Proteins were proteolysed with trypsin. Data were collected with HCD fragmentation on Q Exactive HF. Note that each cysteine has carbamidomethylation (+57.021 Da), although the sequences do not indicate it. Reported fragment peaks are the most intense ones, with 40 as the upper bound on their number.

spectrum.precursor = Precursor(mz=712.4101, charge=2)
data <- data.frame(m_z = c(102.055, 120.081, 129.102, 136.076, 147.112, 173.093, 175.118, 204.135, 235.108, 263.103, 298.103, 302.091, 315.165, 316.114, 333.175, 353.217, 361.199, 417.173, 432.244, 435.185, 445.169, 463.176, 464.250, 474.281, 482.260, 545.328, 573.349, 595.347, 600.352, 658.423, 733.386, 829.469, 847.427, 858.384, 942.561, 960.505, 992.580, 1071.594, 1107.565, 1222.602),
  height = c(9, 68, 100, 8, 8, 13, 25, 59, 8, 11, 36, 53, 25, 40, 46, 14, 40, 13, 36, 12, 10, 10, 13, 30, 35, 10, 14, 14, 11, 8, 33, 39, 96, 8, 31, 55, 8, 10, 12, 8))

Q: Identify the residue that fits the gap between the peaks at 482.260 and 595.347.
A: Subtraction gives 113.087, which matches the residue mass of leucine or isoleucine (L/I) (113.084).

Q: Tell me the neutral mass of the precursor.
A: Mass (neutral) 1422.806 Da, computed as (m/z − 1.00728) × 2.

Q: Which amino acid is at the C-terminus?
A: That is lysine (K).

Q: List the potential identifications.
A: (pyro)-QLKELGNLIVEGK (confident, 99%)

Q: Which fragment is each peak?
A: 147.112 y1, 204.135 y2, 333.175 y3, 432.244 y4, 545.328 y5, 658.423 y6, 829.469 y8, 942.561 y9, 1071.594 y10, 600.352 y11++, 353.217 b3, 482.260 b4, 595.347 b5, 992.580 b9, 129.102 y1-H2O, 315.165 y3-H2O, 464.250 b4-H2O, 102.055 E immonium
Further peaks fit a co-eluting peptide: EADFINCVIWR [z=2] - 175.118 y1, 316.114 b3, 361.199 y2, 474.281 y3, 573.349 y4, 847.427 y6, 960.505 y7, 1222.602 y9